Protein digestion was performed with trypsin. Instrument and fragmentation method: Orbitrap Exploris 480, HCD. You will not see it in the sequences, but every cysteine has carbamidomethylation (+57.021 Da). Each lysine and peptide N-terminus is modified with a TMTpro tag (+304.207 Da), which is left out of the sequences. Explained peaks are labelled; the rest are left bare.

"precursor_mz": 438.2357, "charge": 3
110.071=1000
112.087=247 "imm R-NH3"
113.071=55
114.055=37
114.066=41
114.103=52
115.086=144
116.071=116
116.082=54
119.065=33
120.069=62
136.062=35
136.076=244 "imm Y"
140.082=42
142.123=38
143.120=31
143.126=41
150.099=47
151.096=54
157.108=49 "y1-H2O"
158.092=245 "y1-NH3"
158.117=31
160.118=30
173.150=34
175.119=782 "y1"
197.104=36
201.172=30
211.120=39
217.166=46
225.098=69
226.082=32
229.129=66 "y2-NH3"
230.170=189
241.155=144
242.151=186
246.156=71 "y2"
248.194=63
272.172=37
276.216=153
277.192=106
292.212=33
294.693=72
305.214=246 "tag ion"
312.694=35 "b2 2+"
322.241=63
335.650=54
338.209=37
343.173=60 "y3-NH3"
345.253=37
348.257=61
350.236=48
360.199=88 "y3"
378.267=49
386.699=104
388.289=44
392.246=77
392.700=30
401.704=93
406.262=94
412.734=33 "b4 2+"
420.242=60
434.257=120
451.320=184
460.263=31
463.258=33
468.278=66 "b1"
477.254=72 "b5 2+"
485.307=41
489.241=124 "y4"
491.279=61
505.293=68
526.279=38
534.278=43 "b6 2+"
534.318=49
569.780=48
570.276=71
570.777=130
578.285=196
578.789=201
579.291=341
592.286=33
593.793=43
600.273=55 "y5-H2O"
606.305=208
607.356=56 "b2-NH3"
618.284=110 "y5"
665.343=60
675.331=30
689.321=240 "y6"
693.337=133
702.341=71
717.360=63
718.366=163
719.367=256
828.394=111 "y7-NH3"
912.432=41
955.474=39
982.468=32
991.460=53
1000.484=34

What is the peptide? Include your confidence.
YRAEENAR
Est. probability: 99%